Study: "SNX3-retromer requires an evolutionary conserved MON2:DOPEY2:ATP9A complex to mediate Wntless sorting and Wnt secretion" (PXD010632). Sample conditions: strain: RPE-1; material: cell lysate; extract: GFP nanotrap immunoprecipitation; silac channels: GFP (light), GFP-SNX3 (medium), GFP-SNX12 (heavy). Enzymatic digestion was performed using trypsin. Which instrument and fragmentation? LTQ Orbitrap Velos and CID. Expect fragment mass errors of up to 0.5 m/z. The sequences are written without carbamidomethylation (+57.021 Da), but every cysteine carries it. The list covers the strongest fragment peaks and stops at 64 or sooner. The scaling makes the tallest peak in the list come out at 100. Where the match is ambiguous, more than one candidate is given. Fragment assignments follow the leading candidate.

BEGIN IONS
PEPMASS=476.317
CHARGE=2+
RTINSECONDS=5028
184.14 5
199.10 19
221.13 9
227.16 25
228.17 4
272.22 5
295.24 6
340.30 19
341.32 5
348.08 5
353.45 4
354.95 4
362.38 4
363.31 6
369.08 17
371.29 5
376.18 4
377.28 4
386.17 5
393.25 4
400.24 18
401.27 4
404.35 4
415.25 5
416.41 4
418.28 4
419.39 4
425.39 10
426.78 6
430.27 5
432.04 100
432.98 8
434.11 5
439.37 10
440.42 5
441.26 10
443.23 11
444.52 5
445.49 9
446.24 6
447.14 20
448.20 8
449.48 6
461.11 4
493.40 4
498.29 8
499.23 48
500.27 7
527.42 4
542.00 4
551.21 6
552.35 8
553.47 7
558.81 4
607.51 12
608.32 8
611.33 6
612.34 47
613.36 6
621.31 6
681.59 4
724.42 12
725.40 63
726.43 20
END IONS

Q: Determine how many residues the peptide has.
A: Peptide length = 8 residues.

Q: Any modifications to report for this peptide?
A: Yes. Reportable: a heavy SILAC label on R8.

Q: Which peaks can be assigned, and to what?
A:
| m/z | ion |
|---|---|
| 272.22 | y2 +SR(+10) |
| 400.24 | y3 +Q |
| 499.23 | y4 +V |
| 612.34 | y5 +L |
| 725.40 | y6 +L |
| 227.16 | b2 +IL |
| 340.30 | b3 +L |
| 552.35 | b5 +LV |
| 199.10 | a2 |
| 401.27 | y3 M+1 |
| 500.27 | y4 M+1 |
| 613.36 | y5 M+1 |
| 726.43 | y6 M+1 |

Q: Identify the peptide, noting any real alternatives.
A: ILLLVQSR(+10) [99%]